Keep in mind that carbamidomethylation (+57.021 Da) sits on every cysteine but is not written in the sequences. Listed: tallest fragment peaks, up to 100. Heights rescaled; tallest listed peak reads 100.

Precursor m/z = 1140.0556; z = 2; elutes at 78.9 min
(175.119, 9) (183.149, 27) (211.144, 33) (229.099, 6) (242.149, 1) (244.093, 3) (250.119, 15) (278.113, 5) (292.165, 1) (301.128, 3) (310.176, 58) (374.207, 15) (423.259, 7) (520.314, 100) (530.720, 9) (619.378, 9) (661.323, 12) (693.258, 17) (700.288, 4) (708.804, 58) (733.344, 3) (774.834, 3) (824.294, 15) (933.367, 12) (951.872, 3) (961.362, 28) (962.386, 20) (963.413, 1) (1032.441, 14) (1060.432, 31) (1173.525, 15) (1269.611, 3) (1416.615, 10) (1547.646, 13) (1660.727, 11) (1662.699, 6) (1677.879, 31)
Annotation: int(PL-CO) at 183.149, int(PL) at 211.144, int(IQ) at 242.149, int(QD) at 244.093, a2+ at 250.119, b2+ at 278.113, y2-H2O+ at 292.165, int(YH) at 301.128, y2+ at 310.176, int(PLY) at 374.207, y3+ at 423.259, y4+ at 520.314, y5+ at 619.378, b5+ at 693.258, b11-NH3++ at 700.288, b11++ at 708.804, b6+ at 824.294, a7+ at 933.367, b7+ at 961.362, a8+ at 1032.441, b8+ at 1060.432, b9+ at 1173.525, b11+ at 1416.615, b12+ at 1547.646, b13+ at 1660.727
Call: NYYHDMHVIQDMLVPLYK
How sure: high
Chemical formula: C105H155N25O28S2
Calculated mass: 2278.0915 Da
Matched intensity: 83%
Bonds covered: 12 of 17
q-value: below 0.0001

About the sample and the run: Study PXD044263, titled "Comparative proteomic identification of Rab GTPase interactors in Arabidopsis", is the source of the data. Organism of origin: Arabidopsis thaliana. Recorded for this sample: strain: Col-0; material: roots; treatment: naphthyl acetic acid; dose: 5 µM; time: 3 days after treatment (17 days growth); medium: 0.3x Murashige and Skoog, 1% sucrose, liquid; extract: anti-GFP co-immunoprecipitation of crosslinked microsomes. Enzymatic digestion was performed using trypsin. Instrument: Q Exactive.